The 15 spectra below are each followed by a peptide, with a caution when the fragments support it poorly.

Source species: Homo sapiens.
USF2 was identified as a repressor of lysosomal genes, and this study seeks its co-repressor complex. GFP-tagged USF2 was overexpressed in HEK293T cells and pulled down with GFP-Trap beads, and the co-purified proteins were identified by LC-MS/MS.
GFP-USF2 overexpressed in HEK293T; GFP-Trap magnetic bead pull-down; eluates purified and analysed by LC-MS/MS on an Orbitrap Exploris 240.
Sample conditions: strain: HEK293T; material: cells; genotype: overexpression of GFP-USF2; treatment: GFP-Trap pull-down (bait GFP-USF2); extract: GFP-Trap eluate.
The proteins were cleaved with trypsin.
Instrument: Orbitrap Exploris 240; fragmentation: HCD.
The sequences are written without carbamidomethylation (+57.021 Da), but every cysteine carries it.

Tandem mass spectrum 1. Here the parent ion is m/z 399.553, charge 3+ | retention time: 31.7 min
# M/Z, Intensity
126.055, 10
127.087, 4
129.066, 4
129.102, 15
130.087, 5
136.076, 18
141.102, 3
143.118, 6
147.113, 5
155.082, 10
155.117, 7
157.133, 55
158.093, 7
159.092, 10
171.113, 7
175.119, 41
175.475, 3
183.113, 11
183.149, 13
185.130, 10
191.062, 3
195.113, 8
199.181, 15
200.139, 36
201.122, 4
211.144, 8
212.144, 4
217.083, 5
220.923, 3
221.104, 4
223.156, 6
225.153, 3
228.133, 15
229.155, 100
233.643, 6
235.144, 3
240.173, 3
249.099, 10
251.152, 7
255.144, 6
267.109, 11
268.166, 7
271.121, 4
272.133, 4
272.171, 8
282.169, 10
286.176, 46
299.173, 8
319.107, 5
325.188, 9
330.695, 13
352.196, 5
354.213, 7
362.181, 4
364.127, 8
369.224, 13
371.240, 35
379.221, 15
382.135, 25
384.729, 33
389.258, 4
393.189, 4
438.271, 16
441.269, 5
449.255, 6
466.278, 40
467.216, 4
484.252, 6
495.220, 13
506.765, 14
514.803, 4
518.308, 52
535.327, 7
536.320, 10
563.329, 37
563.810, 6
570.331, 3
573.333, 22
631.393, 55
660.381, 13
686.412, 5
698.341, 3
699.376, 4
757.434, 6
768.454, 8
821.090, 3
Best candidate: ALDEHLFPVR (confident)
Assigned peaks: 157.133: a2 | 158.093: y1-NH3 | 175.119: y1 | 185.130: b2 | 354.213: y3-NH3 | 364.127: int. DEH-H2O | 371.240: y3 | 382.135: int. DEH | 384.729: y6^2 | 449.255: y7^2 | 495.220: int. LDEH | 506.765: y8^2 | 518.308: y4 | 631.393: y5 | 768.454: y6

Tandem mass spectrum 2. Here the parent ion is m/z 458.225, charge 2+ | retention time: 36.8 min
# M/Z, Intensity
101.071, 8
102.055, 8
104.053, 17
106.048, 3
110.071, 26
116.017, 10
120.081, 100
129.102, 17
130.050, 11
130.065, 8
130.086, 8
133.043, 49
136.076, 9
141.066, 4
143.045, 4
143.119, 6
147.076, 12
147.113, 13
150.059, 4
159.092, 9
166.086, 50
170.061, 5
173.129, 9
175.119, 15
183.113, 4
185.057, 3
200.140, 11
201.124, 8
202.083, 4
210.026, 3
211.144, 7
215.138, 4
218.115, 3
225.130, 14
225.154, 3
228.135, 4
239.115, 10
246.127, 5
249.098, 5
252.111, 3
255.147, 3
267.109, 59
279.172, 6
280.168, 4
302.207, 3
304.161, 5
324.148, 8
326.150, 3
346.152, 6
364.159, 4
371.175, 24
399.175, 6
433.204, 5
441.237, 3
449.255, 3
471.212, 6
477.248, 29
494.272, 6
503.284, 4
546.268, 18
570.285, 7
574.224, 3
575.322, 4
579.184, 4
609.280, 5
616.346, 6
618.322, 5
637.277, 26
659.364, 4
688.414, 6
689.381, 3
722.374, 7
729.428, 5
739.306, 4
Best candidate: HEPLCIF (fairly confident)
Assigned peaks: 102.055: E immonium | 110.071: H immonium | 120.081: F immonium | 133.043: C(cam) immonium | 166.086: y1 | 211.144: int. PL | 239.115: a2 | 249.098: b2-H2O | 267.109: b2 | 279.172: y2 | 346.152: b3-H2O | 364.159: b3 | 371.175: int. PLC | 449.255: a4 | 477.248: b4 | 609.280: a5 | 637.277: b5

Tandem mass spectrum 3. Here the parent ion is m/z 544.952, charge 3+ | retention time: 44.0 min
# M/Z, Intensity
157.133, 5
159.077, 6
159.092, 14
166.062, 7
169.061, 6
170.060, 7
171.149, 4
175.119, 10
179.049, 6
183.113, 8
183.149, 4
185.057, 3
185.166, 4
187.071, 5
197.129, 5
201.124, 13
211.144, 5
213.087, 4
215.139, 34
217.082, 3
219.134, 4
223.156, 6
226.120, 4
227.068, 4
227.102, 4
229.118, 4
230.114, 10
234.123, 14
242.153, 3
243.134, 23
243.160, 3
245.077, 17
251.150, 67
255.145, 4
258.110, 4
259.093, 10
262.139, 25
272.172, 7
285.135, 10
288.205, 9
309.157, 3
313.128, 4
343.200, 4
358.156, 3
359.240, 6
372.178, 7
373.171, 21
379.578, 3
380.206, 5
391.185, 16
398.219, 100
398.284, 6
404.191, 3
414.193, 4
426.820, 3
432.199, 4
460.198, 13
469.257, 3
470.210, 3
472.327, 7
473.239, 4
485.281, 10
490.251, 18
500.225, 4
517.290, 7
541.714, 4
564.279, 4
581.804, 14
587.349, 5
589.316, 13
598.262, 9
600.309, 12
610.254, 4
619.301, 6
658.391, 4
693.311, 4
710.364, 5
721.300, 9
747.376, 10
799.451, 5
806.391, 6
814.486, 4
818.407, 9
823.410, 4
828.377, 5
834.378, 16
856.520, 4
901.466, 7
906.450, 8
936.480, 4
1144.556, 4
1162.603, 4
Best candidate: IEEVPELPLVVEDK, carrying an aluminium ion in place of three protons (+23.958 Da) at an undetermined site (fairly confident)
Assigned peaks: 215.139: a2 | 243.134: b2 | 262.139: y2 | 372.178: b3 | 373.171: y3-H2O | 391.185: y3 | 490.251: y4 | 581.804: y10^2 | 589.316: y5 | 721.300: b6 | 799.451: y7 | 806.391: a7 | 834.378: b7 | 1162.603: y10

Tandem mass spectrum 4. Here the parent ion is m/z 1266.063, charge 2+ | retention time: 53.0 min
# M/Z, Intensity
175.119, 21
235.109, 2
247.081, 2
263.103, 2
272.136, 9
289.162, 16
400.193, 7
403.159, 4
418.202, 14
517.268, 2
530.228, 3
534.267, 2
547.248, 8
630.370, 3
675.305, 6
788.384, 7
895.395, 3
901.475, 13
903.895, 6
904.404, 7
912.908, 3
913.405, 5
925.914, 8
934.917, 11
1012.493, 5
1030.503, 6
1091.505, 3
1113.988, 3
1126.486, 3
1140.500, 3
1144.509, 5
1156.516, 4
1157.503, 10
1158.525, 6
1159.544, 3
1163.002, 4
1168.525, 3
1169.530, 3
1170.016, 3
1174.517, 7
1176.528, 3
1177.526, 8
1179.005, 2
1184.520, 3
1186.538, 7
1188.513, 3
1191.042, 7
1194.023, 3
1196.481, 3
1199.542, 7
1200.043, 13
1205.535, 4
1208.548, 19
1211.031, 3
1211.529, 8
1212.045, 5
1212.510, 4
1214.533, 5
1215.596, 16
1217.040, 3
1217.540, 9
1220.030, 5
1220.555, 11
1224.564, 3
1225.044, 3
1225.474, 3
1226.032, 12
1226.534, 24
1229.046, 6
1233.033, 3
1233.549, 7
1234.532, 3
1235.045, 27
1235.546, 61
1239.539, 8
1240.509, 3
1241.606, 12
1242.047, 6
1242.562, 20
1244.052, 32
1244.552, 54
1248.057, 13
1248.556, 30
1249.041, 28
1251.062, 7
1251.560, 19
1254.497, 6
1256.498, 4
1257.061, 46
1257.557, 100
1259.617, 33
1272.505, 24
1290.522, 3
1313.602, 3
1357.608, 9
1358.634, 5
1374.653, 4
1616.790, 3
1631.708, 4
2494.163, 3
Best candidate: DFSALESQLQDTQELLQEENR + a calcium ion in place of two protons (+37.947 Da) (site open) (fairly confident)
Assigned peaks: 175.119: y1 | 235.109: a2 | 263.103: b2 | 272.136: y2-NH3 | 289.162: y2 | 400.193: y3-H2O | 403.159: b4-H2O | 418.202: y3 | 530.228: y4-NH3 | 547.248: y4 | 675.305: y5 | 788.384: y6 | 901.475: y7 | 1012.493: y8-H2O | 1030.503: y8 | 1091.505: y18^2 | 1126.486: y19-NH3^2 | 1199.542: y20-H2O^2 | 1200.043: y20-NH3^2 | 1208.548: y20^2 | 1241.606: y10-H2O | 1254.497: b11-H2O | 1257.061: parent-H2O^2 | 1257.557: parent-NH3^2 | 1259.617: y10 | 1272.505: b11 | 1357.608: y11-NH3 | 1374.653: y11

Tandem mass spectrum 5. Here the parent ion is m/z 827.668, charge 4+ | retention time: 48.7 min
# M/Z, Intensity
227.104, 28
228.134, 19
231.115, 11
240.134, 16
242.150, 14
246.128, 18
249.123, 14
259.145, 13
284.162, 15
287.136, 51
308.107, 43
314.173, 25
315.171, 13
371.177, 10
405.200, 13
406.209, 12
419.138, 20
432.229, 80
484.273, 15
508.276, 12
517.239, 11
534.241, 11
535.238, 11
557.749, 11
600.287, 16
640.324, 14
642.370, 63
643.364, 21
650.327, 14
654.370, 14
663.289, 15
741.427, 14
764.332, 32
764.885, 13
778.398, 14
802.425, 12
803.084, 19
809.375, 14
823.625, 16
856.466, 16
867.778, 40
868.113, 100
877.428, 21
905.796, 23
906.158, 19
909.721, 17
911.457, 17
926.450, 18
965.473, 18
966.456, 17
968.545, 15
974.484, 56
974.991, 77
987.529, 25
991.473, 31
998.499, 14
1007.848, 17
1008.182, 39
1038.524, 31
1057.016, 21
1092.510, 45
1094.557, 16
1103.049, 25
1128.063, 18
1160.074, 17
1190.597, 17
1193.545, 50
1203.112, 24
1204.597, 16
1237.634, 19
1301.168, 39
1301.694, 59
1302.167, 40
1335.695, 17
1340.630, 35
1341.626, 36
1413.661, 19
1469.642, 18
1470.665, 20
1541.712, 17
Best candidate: TGQFCLPVSLEKPPQAYSVLSPEVPLPGMK + a potassium ion in place of a proton (+37.956 Da) (site open) (tentative)
Assigned peaks: 259.145: a3 | 284.162: int. PVS | 287.136: b3 | 432.229: y4 | 642.370: y6 | 741.427: y7 | 802.425: y22^3 | 867.778: y24^3 | 868.113: y24^3 M+1 | 877.428: y16^2 | 965.473: y18-H2O^2 | 974.484: y18^2 | 974.991: y18^2 M+1 | 1007.848: y27^3 | 1008.182: y27^3 M+1 | 1038.524: y19^2 | 1092.510: y10 | 1094.557: y20-NH3^2 | 1103.049: y20^2 | 1203.112: y22^2 | 1301.168: y24^2

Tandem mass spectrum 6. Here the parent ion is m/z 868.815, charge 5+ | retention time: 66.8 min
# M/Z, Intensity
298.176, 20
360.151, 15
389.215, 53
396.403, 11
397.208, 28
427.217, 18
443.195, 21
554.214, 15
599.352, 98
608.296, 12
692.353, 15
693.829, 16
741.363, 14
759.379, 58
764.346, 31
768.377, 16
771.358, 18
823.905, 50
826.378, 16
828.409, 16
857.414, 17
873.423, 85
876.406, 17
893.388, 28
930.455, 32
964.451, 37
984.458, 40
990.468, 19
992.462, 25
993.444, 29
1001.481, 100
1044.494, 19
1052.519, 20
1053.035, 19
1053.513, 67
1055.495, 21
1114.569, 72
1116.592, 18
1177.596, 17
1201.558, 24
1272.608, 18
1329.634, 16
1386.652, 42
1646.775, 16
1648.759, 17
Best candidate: FLGPEIFFHPEFANPDFM[+15.9949]ESISDVVDEVIQNCPIDVR selected as M+1 (tentative)
Assigned peaks: 389.215: y3 | 397.208: int. LGPE | 599.352: y5 | 741.363: y6-H2O | 759.379: y6 | 823.905: b14^2 | 828.409: y14^2 | 873.423: y7 | 984.458: y8-NH3 | 1001.481: y8 | 1114.569: y9 | 1646.775: b14

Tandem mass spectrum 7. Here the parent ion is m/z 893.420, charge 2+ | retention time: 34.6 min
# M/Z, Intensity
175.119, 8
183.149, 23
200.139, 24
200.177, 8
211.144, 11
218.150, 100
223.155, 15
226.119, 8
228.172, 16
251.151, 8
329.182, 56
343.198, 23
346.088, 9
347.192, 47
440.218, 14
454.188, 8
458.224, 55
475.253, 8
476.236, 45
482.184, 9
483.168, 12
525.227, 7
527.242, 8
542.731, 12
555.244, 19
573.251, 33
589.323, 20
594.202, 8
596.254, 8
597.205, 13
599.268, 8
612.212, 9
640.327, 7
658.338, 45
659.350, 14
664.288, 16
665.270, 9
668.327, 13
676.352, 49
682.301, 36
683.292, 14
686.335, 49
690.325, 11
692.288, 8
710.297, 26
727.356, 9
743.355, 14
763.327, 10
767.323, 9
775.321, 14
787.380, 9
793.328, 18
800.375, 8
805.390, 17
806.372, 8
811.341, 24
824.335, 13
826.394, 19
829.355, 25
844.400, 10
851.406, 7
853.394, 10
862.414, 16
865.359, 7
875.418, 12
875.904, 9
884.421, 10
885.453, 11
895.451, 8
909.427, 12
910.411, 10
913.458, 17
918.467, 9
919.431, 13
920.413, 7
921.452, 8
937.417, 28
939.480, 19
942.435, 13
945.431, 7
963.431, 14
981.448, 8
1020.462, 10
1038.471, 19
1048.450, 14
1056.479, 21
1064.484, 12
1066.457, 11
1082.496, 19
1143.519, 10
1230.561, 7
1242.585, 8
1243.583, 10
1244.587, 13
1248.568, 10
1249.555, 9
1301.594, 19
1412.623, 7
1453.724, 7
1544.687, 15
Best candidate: KVDDDLGTIESLEEAK with an aluminium ion in place of three protons (+23.958 Da) (unlocalised) (fairly confident)
Assigned peaks: 200.139: y2-H2O | 200.177: a2 | 211.144: b2-NH3 | 218.150: y2 | 228.172: b2 | 329.182: y3-H2O | 343.198: b3 | 346.088: int. DDD | 347.192: y3 | 440.218: b4-H2O | 458.224: b4 | 476.236: y4 | 483.168: int. E[+23.9581]SLE | 555.244: b5-H2O | 573.251: b5 | 589.323: y5 | 599.268: b11^2 | 658.338: y6-H2O | 668.327: b6-H2O | 676.352: y6 | 686.335: b6 | 743.355: b7 | 811.341: y7-H2O | 826.394: b8-H2O | 829.355: y7 | 844.400: b8 | 884.421: parent-H2O^2 | 939.480: b9-H2O | 942.435: y8 | 1082.496: y10-H2O

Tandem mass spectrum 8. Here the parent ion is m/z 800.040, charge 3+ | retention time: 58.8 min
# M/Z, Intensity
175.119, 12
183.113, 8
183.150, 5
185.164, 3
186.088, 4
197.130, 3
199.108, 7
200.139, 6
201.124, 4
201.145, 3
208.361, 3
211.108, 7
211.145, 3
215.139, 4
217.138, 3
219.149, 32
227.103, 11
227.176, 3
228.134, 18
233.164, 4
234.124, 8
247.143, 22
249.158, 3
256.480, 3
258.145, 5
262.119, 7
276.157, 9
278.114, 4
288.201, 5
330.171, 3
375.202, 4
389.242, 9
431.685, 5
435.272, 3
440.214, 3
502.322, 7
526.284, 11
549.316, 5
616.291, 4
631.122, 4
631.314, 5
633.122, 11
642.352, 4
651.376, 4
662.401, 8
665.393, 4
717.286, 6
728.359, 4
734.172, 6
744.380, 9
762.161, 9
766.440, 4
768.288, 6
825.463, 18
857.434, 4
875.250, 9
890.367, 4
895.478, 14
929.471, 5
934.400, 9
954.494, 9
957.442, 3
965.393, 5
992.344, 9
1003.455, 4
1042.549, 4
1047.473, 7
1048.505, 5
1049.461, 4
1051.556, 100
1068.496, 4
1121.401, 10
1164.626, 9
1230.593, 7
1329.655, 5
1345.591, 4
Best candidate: VFIMDSCDELIPEYLNFIR plus an aluminium ion in place of three protons (+23.958 Da), site not determined (fairly confident)
Assigned peaks: 175.119: y1 | 183.150: int. IP-CO | 199.108: int. PE-CO | 200.139: int. LN-CO | 211.145: int. IP | 219.149: a2 | 227.103: int. PE | 227.176: int. LI | 228.134: int. LN | 234.124: int. NF-CO | 247.143: b2 | 262.119: int. NF | 288.201: y2 | 375.202: int. LNF | 435.272: y3 | 526.284: y8^2 | 549.316: y4 | 662.401: y5 | 717.286: b6 | 825.463: y6 | 954.494: y7 | 992.344: b8 | 1051.556: y8 | 1121.401: b9 | 1164.626: y9

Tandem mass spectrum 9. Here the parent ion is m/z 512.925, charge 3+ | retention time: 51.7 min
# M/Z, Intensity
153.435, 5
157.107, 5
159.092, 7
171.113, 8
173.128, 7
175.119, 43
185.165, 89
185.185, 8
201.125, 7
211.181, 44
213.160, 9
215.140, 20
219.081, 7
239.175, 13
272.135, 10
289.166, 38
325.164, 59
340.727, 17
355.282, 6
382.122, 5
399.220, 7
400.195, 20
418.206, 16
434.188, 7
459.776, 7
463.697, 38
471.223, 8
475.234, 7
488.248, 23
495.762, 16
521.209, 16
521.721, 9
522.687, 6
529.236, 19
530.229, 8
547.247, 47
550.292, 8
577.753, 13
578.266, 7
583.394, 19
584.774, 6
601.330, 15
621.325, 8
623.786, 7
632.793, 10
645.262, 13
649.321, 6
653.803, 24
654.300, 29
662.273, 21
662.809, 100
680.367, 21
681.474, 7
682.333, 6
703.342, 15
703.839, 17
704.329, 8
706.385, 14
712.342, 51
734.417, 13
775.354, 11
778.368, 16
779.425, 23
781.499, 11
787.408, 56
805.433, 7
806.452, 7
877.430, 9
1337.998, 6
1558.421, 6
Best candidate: LVGILDILDEENR with a calcium ion in place of two protons (+37.947 Da); the site is not settled (fairly confident)
Assigned peaks: 157.107: y1-H2O | 171.113: int. GI | 175.119: y1 | 185.165: a2 | 213.160: b2 | 272.135: y2-NH3 | 289.166: y2 | 400.195: y3-H2O | 418.206: y3 | 521.209: y8^2 | 529.236: y4-H2O | 530.229: y4-NH3 | 547.247: y4 | 577.753: y9^2 | 621.325: a6 | 649.321: b6 | 653.803: y11-H2O^2 | 654.300: y11-NH3^2 | 662.273: y5 | 662.809: y11^2 | 703.342: y12-H2O^2 | 703.839: y12-NH3^2 | 712.342: y12^2 | 775.354: y6

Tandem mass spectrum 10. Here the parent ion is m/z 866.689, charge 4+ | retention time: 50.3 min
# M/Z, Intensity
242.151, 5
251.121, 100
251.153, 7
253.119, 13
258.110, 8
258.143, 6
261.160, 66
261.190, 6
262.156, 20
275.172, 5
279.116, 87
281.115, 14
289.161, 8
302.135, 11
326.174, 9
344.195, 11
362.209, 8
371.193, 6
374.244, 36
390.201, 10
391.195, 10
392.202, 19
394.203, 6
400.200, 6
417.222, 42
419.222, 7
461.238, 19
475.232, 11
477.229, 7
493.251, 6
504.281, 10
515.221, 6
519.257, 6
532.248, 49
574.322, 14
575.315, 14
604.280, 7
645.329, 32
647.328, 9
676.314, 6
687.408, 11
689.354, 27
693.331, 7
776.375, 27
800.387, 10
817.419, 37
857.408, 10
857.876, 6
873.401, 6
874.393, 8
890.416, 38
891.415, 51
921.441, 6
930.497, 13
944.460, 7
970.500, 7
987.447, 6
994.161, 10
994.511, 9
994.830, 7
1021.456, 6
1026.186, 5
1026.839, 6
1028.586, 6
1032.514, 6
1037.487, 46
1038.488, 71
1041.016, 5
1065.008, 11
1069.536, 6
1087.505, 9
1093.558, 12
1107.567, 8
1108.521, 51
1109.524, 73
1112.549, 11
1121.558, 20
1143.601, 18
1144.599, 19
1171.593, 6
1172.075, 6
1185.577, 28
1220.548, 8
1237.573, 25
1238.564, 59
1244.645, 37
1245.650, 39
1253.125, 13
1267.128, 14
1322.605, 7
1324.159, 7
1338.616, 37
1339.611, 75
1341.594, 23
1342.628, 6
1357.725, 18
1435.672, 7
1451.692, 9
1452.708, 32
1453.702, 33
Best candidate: GAEILPRQFEEIWERCGGIQYLQNAIESR selected as M+1 (fairly confident)
Assigned peaks: 258.110: b3 | 262.156: y2 | 371.193: b4 | 391.195: y3 | 400.200: y7-H2O^2 | 504.281: y4 | 575.315: y5 | 689.354: y6 | 800.387: y7-NH3 | 817.419: y7 | 930.497: y8 | 1065.008: b18^2 | 1093.558: y9 | 1112.549: b19-H2O^2 | 1121.558: b19^2 | 1185.577: b20^2 | 1267.128: b21^2

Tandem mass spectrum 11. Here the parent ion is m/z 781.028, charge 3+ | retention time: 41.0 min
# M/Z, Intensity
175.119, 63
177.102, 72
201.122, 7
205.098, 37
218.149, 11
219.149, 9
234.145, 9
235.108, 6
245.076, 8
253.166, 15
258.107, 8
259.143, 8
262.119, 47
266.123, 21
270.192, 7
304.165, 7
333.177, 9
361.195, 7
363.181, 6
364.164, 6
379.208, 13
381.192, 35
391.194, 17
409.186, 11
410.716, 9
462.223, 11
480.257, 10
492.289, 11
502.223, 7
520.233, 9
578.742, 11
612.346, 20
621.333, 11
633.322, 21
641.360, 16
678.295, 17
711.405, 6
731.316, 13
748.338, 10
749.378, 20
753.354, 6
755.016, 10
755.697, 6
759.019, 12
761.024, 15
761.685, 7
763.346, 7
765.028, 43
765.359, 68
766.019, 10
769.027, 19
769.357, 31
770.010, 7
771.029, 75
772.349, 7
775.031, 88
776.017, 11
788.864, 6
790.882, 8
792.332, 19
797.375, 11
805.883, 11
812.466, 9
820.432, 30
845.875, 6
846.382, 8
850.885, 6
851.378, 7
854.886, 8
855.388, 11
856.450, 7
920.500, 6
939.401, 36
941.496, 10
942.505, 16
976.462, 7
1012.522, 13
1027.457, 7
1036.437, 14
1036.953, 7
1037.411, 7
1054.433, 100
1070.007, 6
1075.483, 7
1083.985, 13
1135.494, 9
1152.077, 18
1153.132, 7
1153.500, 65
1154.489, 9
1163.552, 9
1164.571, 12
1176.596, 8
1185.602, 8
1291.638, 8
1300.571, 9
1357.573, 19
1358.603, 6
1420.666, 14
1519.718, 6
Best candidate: IRELESQISELQEDLESER, carrying a calcium ion in place of two protons (+37.947 Da) at an undetermined site (fairly confident)
Assigned peaks: 175.119: y1 | 253.166: b2-NH3 | 270.192: b2 | 304.165: y2 | 391.194: y3 | 502.223: y4-H2O | 520.233: y4 | 578.742: y9^2 | 633.322: y5 | 641.360: b5 | 731.316: y6-NH3 | 748.338: y6 | 775.031: parent-H2O^3 | 788.864: b13-NH3^2 | 797.375: b13^2 | 845.875: b14-H2O^2 | 846.382: b14-NH3^2 | 854.886: b14^2 | 855.388: b14^2 M+1 | 856.450: b7 | 1027.457: y17-H2O^2 | 1036.437: y17^2 | 1075.483: b18-NH3^2 | 1083.985: b18^2 | 1185.602: b10

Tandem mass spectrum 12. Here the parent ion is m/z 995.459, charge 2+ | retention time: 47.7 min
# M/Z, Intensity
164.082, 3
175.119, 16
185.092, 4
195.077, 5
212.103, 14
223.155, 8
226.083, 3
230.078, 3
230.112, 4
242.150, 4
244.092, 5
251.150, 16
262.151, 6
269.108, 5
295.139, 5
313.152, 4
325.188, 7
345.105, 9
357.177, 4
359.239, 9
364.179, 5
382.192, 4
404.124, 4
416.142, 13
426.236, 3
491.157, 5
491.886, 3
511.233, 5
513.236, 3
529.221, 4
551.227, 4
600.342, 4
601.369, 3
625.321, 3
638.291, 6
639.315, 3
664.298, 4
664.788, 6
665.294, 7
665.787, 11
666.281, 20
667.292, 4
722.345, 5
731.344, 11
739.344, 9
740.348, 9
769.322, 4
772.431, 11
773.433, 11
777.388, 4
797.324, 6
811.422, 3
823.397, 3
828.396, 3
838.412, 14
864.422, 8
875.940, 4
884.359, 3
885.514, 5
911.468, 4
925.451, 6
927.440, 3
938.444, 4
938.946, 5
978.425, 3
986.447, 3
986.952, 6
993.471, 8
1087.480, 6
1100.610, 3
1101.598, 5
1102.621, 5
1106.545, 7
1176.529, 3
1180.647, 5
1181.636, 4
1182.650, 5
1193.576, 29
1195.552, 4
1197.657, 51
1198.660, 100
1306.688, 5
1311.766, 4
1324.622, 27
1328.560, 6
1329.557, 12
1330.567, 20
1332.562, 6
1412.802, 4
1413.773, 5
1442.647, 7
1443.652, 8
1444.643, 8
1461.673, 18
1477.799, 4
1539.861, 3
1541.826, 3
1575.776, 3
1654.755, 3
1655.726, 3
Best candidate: N[+0.9840]NDALHMSLESLICESR (tentative); else NN[+0.9840]DALHMSLESLICESR (doubtful)
The peaks do not settle the modification site.
Assigned peaks under the best match: 175.119: y1 | 230.078: b2 | 262.151: y2 | 345.105: b3 | 382.192: int. LHM | 416.142: b4 | 529.221: b5 | 551.227: y4 | 638.291: a6 | 664.298: y5 | 666.281: b6 | 722.345: y12-H2O^2 | 731.344: y12^2 | 777.388: y6 | 797.324: b7 | 823.397: y14^2 | 864.422: y7 | 884.359: b8 | 986.447: parent-H2O^2 | 986.952: parent-NH3^2 | 993.471: y8 | 1106.545: y9 | 1193.576: y10 | 1324.622: y11 | 1443.652: y12-H2O | 1444.643: y12-NH3 | 1461.673: y12

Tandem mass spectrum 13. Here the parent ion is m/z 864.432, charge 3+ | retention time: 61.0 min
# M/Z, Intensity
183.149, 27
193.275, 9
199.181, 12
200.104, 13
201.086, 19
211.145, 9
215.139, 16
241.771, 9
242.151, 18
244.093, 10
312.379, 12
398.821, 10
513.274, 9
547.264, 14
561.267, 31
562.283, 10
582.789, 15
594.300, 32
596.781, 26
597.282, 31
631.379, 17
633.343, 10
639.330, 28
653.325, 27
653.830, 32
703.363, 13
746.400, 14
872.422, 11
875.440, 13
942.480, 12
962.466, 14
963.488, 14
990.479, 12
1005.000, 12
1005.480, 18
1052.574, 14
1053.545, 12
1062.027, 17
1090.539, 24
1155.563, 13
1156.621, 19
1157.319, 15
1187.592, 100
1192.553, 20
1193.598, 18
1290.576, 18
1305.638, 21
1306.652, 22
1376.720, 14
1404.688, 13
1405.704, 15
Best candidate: GLLWLLEEEALVPGASEDTLLER + a calcium ion in place of two protons (+37.947 Da) (site open) (tentative)
Assigned peaks: 594.300: y11^2 | 631.379: y5 | 746.400: y6 | 875.440: y7 | 962.466: y8 | 1090.539: y10 | 1187.592: y11 | 1192.553: b10 | 1305.638: b11 | 1306.652: b11 M+1 | 1404.688: b12

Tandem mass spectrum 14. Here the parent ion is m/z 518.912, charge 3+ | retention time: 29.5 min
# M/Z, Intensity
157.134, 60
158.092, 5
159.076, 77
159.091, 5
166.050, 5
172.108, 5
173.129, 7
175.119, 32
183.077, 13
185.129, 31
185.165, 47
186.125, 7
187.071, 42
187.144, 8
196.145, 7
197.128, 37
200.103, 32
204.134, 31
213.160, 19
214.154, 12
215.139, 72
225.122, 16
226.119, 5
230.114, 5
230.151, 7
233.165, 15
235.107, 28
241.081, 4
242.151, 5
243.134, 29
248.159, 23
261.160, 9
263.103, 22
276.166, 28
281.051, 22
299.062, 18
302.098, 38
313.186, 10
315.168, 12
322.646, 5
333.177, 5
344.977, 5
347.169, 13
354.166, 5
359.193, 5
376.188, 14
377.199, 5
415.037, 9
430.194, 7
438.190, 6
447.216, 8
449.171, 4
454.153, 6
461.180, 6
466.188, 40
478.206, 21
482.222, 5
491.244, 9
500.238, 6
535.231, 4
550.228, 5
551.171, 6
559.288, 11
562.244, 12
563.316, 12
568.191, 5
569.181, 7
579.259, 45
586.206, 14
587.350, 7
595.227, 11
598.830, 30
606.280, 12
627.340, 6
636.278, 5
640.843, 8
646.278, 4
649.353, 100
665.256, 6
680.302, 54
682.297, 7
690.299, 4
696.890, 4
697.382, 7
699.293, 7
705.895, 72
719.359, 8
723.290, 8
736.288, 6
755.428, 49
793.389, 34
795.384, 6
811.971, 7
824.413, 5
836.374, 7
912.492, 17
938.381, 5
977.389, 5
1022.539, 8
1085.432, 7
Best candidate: IAQLEEQLDNETK with an aluminium ion in place of three protons (+23.958 Da) (unlocalised) (tentative)
Assigned peaks: 157.134: a2 | 185.129: b2 | 230.151: y2-H2O | 248.159: y2 | 313.186: b3 | 359.193: y3-H2O | 377.199: y3 | 491.244: y4 | 562.244: b5-NH3 | 606.280: y5 | 690.299: b6-H2O | 719.359: y6 | 836.374: b7

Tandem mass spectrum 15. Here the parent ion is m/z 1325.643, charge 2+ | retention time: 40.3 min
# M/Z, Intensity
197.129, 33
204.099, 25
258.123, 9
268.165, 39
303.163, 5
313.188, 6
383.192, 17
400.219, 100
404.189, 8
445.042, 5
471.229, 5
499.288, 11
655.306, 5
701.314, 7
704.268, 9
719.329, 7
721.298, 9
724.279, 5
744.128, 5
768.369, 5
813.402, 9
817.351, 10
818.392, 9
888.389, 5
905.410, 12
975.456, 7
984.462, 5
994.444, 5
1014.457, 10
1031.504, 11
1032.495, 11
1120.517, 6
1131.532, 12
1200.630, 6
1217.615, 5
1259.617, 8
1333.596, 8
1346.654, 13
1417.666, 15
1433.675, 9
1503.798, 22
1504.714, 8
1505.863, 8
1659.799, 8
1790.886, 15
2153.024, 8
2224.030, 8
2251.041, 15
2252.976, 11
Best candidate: AWEGNYLASKPDTPQTSGTFVPVAN (fairly confident)
Assigned peaks: 197.129: int. VP | 204.099: y2 | 258.123: b2 | 268.165: int. PVA | 303.163: y3 | 313.188: int. SKP | 383.192: y4-NH3 | 400.219: y4 | 499.288: y5 | 704.268: b6-NH3 | 721.298: b6 | 817.351: b7-NH3 | 888.389: b8-NH3 | 905.410: b8 | 994.444: b19-NH3^2 | 1217.615: b11 | 1259.617: b24^2 | 1433.675: b13 | 2251.041: b21